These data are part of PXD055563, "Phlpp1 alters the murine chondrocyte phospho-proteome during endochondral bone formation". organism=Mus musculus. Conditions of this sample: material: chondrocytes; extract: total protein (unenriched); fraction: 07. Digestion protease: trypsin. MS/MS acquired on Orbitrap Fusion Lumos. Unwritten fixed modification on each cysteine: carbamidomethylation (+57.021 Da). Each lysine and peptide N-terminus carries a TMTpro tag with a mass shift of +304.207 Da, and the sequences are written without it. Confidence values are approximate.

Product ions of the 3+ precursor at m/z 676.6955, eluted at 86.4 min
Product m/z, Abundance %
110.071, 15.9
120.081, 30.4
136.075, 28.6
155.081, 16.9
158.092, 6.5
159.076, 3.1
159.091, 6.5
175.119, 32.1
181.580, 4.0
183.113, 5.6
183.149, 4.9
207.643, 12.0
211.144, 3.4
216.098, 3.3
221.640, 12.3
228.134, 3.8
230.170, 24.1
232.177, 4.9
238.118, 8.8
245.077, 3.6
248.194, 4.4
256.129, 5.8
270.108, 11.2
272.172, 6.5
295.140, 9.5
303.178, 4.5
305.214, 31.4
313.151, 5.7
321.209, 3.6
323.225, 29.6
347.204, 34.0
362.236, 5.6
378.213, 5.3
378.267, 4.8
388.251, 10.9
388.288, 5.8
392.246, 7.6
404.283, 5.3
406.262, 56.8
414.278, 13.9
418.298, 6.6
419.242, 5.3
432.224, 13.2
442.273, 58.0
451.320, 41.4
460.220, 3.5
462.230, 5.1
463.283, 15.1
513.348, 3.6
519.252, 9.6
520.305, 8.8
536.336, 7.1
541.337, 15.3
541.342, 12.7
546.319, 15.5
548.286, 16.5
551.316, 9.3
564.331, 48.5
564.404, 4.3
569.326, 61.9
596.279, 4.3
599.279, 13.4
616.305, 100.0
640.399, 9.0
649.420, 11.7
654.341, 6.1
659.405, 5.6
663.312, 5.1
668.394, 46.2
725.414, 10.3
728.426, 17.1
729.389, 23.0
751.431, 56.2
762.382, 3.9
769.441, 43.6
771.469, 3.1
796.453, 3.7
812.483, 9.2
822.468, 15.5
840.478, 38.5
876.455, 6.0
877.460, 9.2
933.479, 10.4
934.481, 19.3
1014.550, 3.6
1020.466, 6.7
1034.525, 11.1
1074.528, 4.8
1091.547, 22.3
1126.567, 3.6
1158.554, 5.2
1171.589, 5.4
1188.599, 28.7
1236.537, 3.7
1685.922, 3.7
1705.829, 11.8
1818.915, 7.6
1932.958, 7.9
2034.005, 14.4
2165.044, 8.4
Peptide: TYVTAPGTGFLPGDTAR
Posterior probability: 99%
Alternative assignments: none
Modifications: only the fixed ones; Formula: C85[13C]7H143N21[15N]2O28; Calculated monoisotopic mass: 2027.0648 Da; Matched intensity: 55%; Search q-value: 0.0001; Protein: tRNA N6-adenosine threonylcarbamoyltransferase (Osgep, Q8BWU5); Location: 31-47; Organism: Mus musculus; Precursor neutral mass: 2027.065 Da
Peak annotations: {"y(1)": 175.119, "y(3)": 347.204, "y(4)": 462.230, "y(5)": 519.252, "y(6)": 616.305, "y(7)": 729.389, "y(8)": 876.455, "y(9)": 933.479, "y(10)": 1034.525, "y(11)": 1091.547, "y(12)": 1188.599, "b(1)": 406.262, "b(2)": 569.326, "b(3)": 668.394, "b(4)": 769.441, "b(5)": 840.478, "y(1)-17": 158.092, "y(6)-17": 599.279, "y(11)-17": 1074.528, "b(2)-18": 551.316, "b(4)-18": 751.431, "b(5)-18": 822.468, "a(1)": 378.267, "a(3)": 640.399, "a(5)": 812.483, "internal PG": 155.081, "internal GT": 159.076, "internal LP-28": 183.149, "internal LP": 211.144, "internal GTG": 216.098, "internal PGT-18": 238.118, "internal PGT": 256.129, "internal PGD": 270.108, "internal PGTG": 313.151, "internal PGTGF": 460.220, "imm. F": 120.081, "imm. Y": 136.075, "cleaved tag": 305.214}